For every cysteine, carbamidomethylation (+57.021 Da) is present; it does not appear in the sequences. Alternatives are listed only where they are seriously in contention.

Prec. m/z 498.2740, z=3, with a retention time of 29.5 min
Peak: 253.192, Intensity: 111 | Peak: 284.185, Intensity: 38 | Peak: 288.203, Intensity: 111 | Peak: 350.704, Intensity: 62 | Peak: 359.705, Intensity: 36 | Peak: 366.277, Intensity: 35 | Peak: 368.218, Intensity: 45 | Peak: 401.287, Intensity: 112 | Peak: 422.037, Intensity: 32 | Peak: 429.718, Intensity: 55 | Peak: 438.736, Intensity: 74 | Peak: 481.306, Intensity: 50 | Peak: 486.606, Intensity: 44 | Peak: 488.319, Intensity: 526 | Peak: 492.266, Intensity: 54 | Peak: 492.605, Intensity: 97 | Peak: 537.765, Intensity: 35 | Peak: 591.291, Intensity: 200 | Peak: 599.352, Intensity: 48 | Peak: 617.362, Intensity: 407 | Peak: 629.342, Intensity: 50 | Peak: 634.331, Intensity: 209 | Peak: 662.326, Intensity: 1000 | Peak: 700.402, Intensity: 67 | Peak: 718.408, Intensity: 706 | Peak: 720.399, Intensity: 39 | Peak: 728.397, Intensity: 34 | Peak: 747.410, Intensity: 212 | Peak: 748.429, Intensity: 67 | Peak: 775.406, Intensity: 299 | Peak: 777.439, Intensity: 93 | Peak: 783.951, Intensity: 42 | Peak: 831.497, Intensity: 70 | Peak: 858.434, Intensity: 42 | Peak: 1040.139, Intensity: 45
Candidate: ERFSAAITESLLR
ID confidence: high, 99%
Competing matches: none found
PTMs: none; Elemental formula: C65H109N19O21; Calculated monoisotopic mass: 1491.8045 Da; Precursor error: -2.9 ppm; Protein's organism: Myxococcus xanthus; Precursor neutral mass: 1491.800 Da; Order taken from the database: E1-A5, L12-R13
Fragment matches:
ion	m/z
y2	288.203
y3	401.287
y4	488.319
y5	617.362
y6	718.408
y6++	359.705
y7	831.497
b5	591.291
b6	662.326
b7	775.406
b8++	438.736
y5-H2O	599.352
y6-H2O	700.402
y6-H2O++	350.704
b10-H2O++	537.765
a6	634.331
a7	747.410
precursor-NH3+++	492.605

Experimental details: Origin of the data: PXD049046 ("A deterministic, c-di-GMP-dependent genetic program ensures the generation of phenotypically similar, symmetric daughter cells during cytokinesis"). Sample species: Myxococcus xanthus. The study asks how the diguanylate cyclase DmxA is recruited to the cell division site in Myxococcus xanthus and how its cytokinesis-timed c-di-GMP burst yields phenotypically similar daughter cells. Proximity labelling with miniTurbo-tagged baits (DmxA, FtsK) versus an sfGFP-miniTurbo control was used in cephalexin-treated cells to find divisome partners. Sample conditions: material: cells; treatment: biotin 100 µM and cephalexin 35 µg/ml; time: 4 h; medium: 1% CTT liquid medium; extract: streptavidin enrichment of biotinylated proteins, on-bead tryptic digest. The protease here was trypsin. Fragmentation was carried out by HCD, with Orbitrap Exploris 480 as the instrument.